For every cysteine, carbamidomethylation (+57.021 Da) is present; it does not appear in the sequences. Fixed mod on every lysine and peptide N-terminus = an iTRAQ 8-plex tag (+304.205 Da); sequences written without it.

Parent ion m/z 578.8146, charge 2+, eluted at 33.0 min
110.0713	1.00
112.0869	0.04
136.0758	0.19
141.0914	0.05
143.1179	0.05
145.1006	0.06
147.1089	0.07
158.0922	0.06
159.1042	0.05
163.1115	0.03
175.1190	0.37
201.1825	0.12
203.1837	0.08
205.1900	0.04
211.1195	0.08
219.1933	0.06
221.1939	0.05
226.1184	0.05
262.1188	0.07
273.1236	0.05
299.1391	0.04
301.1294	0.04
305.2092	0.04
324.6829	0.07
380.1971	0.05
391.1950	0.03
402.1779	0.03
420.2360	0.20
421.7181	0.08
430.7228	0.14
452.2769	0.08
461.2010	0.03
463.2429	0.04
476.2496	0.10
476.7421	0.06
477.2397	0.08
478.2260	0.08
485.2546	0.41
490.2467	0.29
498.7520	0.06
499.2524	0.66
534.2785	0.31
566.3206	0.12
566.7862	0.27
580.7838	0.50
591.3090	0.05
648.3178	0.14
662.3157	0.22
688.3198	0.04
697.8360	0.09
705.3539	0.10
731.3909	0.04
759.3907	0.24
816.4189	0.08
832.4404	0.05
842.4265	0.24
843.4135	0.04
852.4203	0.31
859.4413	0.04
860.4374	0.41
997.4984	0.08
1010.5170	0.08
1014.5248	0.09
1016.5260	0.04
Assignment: FNISTDR
P(correct): 0.90
Alternative assignments: n/a
Calculated mass: 1155.6191 Da
Precursor mass error: -3.8 ppm
Intensity explained: 12%
Bonds covered: 5 of 6
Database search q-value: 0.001
Observed mass: 1155.615 Da
Residues whose order the peaks leave open: T5-D6
Annotation: Imm-R-17 (112.09) | y1-17 (158.09) | y1 (175.12) | y2-17 (273.12) | y3 (391.20) | b1 (452.28) | y4-17 (461.20) | y4 (478.23) | b2 (566.32) | y5 (591.31) | y6-17 (688.32) | y6 (705.35)

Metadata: The specimen is from Capra hircus. Conditions of this sample: strain: Anhui white goat; material: ovary; itraq mix: prepubertal and pubertal ovaries. Digestion of the proteins employed trypsin. For these measurements the instrument was Q Exactive HF.